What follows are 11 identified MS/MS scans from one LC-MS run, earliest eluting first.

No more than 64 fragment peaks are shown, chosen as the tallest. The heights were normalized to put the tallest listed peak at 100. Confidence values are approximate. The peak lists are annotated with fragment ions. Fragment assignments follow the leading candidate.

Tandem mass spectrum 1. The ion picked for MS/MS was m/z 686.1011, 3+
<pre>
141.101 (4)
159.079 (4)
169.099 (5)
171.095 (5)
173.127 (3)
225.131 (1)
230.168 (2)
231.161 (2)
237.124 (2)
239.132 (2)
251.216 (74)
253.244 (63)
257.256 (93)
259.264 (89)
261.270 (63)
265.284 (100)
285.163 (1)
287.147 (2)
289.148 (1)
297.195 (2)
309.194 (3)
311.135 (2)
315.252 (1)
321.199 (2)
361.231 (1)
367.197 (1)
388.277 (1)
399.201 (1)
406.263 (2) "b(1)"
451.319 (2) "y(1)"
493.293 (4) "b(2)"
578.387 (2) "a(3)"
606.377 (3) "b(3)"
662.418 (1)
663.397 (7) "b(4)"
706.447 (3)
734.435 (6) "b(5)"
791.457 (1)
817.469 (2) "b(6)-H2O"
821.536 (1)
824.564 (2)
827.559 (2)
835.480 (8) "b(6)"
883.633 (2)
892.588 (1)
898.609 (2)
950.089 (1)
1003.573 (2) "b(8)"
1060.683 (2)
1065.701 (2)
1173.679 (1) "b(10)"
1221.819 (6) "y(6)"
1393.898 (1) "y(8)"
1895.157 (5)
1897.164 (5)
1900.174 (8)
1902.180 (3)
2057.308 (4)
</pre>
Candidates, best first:
- [TMTpro]-TSLGATPAAVK[TMTpro]K[TMTpro], 90%
Modified residues: a TMTpro tag on the N-terminus, a TMTpro tag on K11 and a TMTpro tag on K12

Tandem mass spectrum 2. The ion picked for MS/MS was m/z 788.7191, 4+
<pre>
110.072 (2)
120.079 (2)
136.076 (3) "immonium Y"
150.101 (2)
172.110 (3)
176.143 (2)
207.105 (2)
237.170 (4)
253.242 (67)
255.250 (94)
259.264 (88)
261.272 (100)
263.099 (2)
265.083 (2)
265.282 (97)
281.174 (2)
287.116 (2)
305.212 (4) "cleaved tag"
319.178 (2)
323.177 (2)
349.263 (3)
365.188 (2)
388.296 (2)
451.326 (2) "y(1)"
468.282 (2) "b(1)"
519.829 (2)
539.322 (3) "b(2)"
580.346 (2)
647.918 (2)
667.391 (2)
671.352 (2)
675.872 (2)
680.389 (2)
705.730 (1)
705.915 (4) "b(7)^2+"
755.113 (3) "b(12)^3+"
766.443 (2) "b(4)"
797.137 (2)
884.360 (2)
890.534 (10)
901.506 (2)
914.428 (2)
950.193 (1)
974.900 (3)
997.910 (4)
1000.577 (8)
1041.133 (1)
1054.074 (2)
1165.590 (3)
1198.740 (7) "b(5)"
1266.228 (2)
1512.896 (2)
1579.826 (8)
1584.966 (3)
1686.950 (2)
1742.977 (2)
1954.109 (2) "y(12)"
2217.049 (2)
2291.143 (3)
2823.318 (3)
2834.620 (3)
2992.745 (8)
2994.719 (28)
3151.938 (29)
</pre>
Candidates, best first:
- [TMTpro]-YAQVK[TMTpro]PDGTYVK[TMTpro]PLNNK[TMTpro], 90%
Modified residues: a TMTpro tag on the N-terminus, a TMTpro tag on K5, a TMTpro tag on K12 and a TMTpro tag on K17 | From protein: Acyl-CoA oxidase (Q8R4W0) | Location: 105-121

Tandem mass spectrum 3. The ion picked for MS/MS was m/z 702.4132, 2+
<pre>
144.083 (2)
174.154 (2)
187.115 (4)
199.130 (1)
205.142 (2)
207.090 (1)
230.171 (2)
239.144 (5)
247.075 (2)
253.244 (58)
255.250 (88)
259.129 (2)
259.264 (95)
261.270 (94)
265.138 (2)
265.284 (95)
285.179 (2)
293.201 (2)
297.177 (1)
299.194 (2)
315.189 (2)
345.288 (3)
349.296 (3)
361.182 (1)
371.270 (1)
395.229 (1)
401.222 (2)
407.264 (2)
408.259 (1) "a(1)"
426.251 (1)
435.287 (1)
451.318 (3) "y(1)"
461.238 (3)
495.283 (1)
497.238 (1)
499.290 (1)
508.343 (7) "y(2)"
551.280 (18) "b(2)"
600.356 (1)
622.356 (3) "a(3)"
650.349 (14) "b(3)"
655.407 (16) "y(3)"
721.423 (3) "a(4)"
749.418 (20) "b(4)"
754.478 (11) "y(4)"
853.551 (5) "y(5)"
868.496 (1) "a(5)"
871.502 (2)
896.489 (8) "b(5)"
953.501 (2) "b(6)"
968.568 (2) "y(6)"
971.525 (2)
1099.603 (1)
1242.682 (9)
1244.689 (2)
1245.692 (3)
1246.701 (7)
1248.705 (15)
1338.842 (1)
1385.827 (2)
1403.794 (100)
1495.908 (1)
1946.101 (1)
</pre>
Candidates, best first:
- [TMTpro]-MDVVFGK[TMTpro], 90%
Modified residues: a TMTpro tag on the N-terminus and a TMTpro tag on K7

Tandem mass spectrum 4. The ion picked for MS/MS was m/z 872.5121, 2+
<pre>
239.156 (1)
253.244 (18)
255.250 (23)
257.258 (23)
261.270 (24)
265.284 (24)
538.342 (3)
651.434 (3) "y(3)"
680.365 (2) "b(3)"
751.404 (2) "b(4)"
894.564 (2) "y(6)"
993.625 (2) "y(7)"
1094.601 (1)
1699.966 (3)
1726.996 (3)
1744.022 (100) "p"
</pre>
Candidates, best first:
- [TMTpro]-NFNAVGSVLSK[TMTpro], 90%
Modified residues: a TMTpro tag on the N-terminus and a TMTpro tag on K11

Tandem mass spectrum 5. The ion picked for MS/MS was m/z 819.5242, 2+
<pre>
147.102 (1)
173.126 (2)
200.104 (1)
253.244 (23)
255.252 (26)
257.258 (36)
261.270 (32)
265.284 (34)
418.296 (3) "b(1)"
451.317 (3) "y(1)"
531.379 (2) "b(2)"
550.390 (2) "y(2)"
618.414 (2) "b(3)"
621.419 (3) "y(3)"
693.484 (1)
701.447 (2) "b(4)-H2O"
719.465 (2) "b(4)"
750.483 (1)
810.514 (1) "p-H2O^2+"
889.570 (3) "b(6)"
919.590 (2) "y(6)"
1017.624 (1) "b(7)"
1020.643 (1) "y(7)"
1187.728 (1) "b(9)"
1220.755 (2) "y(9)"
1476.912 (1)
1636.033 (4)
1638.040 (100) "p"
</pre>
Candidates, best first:
- [TMTpro]-LLSTVAQAVK[TMTpro], 90%
Modified residues: a TMTpro tag on the N-terminus and a TMTpro tag on K10

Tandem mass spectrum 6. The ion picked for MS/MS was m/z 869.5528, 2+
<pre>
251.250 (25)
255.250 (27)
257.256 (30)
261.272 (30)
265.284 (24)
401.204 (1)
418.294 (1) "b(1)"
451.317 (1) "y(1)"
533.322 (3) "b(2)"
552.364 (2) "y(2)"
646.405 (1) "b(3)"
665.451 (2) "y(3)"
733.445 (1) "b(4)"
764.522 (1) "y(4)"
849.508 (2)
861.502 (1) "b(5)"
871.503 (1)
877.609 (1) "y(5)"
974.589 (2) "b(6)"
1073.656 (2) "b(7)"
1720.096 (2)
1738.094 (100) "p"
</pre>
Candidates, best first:
- [TMTpro]-IDISQLVITK[TMTpro], 90%
Modified residues: a TMTpro tag on the N-terminus and a TMTpro tag on K10

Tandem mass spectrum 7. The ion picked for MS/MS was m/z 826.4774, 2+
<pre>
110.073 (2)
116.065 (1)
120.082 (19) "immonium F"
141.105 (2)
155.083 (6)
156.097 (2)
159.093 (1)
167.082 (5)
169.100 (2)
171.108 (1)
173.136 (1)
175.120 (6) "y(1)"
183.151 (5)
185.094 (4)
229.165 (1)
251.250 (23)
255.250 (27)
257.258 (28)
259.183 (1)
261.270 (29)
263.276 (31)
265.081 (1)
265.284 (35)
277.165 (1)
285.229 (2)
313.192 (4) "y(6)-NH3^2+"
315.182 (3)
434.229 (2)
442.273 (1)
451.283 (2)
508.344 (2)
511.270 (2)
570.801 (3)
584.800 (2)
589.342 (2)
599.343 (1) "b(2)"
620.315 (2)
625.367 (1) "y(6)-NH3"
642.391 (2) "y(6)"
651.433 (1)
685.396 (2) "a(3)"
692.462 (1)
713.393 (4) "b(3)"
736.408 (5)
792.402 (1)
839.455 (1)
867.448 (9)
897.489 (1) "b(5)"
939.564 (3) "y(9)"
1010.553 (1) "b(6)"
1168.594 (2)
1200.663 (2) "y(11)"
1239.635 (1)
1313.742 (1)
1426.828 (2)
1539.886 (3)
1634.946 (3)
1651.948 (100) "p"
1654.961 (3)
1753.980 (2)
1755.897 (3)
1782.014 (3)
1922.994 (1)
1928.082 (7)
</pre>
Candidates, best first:
- [TMTpro]-FFNPSIPSLGLR, 90%
Modified residues: a TMTpro tag on the N-terminus | From protein: Glycerol-3-phosphate acyltransferase 1, mitochondrial (Gpam, A0A8C2MXE3) | Location: 78-89
Another precursor seems to contribute: [TMTpro]-ALSQERPQVLLNQFPC[Carbamidomethyl]ENLLTVK[TMTpro] (4+, m/z 827.22): y(3) (651.433), b(9) (1313.742), b(10) (1426.828), b(13) (1782.014)

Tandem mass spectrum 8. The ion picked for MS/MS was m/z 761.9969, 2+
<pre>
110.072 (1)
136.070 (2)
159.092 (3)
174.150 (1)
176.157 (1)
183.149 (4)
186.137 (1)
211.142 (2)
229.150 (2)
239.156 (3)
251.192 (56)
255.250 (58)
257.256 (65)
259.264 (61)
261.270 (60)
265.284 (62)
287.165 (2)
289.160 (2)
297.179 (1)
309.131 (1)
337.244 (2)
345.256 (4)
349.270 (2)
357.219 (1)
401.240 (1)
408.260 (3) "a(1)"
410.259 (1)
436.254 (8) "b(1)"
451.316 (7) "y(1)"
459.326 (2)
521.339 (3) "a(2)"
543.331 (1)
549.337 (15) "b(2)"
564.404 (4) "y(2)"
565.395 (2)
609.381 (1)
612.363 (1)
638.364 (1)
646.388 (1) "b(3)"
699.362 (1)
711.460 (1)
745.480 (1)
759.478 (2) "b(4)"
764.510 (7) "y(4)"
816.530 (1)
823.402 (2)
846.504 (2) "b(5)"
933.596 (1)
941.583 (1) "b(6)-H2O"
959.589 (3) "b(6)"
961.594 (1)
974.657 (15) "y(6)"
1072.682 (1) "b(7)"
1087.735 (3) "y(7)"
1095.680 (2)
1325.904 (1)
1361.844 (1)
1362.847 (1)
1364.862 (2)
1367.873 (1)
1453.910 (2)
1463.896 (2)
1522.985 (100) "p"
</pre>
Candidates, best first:
- [TMTpro]-MLPLSLLK[TMTpro], 90%
Modified residues: a TMTpro tag on the N-terminus and a TMTpro tag on K8 | From protein: U6 snRNA-associated Sm-like protein LSm4 (Lsm4, A0A9J7KB42) | Location: 52-59

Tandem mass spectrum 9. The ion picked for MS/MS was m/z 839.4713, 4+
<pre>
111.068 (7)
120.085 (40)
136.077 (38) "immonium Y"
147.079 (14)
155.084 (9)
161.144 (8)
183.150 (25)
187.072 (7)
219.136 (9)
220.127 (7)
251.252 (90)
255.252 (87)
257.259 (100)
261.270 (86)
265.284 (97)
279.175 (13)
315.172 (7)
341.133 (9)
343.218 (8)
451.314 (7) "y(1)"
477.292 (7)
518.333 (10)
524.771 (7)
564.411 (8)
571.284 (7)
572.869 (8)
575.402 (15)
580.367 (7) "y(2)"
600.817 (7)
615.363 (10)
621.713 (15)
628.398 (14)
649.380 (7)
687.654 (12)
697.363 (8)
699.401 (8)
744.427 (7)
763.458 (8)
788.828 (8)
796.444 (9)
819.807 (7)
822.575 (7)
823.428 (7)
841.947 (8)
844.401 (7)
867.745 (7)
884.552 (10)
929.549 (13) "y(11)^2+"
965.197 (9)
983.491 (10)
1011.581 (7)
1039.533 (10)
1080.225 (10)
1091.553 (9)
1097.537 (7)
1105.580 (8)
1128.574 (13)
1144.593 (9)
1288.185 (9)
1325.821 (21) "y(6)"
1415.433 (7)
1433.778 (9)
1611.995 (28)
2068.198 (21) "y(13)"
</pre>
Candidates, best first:
- [TMTpro]-LGVENC[Carbamidomethyl]YFPIFVSQAALEK[TMTpro]EK[TMTpro], 90%
Modified residues: a TMTpro tag on the N-terminus, carbamidomethylation on C6, a TMTpro tag on K19 and a TMTpro tag on K21

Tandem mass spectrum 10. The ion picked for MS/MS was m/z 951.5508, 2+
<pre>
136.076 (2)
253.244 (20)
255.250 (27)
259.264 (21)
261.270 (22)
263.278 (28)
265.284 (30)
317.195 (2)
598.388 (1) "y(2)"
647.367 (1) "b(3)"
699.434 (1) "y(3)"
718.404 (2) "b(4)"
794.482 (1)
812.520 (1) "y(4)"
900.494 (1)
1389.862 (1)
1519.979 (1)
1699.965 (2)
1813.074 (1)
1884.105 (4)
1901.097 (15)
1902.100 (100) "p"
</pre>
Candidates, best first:
- [TMTpro]-DNIAC[Carbamidomethyl]VILTFK[TMTpro], 90%
Modified residues: a TMTpro tag on the N-terminus, carbamidomethylation on C5 and a TMTpro tag on K11

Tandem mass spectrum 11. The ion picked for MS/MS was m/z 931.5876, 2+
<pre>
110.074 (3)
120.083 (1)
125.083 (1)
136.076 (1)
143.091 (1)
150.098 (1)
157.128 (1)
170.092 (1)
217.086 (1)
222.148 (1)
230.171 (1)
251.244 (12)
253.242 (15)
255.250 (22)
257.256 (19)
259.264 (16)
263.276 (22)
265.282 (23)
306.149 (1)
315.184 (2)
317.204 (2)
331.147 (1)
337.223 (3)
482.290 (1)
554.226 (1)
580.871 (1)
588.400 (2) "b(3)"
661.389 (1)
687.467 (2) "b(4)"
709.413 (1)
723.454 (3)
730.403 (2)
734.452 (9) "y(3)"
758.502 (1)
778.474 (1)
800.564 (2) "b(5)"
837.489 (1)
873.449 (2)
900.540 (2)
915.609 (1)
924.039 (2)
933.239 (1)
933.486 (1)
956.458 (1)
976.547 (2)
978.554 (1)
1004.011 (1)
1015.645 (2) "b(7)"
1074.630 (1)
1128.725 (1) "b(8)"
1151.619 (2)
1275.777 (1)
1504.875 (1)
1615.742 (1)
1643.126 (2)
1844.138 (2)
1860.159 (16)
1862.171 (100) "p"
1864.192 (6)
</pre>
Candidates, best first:
- [TMTpro]-GLLVINTLPWK[TMTpro], 90%
Modified residues: a TMTpro tag on the N-terminus and a TMTpro tag on K11

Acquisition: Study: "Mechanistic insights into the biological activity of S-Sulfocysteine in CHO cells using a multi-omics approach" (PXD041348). Source species: Cricetulus griseus. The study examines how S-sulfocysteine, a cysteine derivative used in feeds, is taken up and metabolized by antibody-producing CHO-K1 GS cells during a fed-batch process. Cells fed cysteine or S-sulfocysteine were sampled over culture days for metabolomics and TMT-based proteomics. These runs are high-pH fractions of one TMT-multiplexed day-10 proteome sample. The sample: run type: fraction series; strain: CHO-K1 GS; material: cells; extract: tryptic peptides, high pH reversed-phase fraction; fraction: fraction 4. The digest was prepared with trypsin. MS used: timsTOF Pro.